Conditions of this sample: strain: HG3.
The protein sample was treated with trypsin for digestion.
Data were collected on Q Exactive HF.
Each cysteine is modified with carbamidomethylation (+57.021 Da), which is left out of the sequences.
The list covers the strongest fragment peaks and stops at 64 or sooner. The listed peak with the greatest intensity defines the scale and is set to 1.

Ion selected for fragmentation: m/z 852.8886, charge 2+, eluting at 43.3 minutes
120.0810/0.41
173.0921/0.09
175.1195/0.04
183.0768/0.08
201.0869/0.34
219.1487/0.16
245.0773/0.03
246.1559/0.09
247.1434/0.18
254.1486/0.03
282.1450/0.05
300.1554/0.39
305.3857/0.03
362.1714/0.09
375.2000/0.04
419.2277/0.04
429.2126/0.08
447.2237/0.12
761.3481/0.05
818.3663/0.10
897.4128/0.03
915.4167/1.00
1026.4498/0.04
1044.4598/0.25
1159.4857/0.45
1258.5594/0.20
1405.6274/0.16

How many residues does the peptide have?
16 residues.

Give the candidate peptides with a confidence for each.
EAVFVDEPGPSSDEAR - 0.99

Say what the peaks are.
175.12 = y1+ | 246.16 = y2+ | 375.20 = y3+ | 761.35 = y7+ | 818.37 = y8+ | 915.42 = y9+ | 1044.46 = y10+ | 1159.49 = y11+ | 1258.56 = y12+ | 1405.63 = y13+ | 201.09 = b2+ | 300.16 = b3+ | 447.22 = b4+ | 897.41 = y9-H2O+ | 1026.45 = y10-H2O+ | 183.08 = b2-H2O+ | 282.15 = b3-H2O+ | 429.21 = b4-H2O+ | 173.09 = a2+ | 419.23 = a4+ | 219.15 = int VF-CO | 245.08 = int DE | 247.14 = int VF | 362.17 = int FVD | 120.08 = immonium F

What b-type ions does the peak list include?
b2, b3 and b4.

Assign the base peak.
At m/z 915.4167: y9+, corresponding to the last 9 residues (PGPSSDEAR), charge 1+.

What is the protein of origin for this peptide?
Oligoribonuclease (orn, A0ACD4B1E9, Microbacterium maritypicum), residues 179 to 194.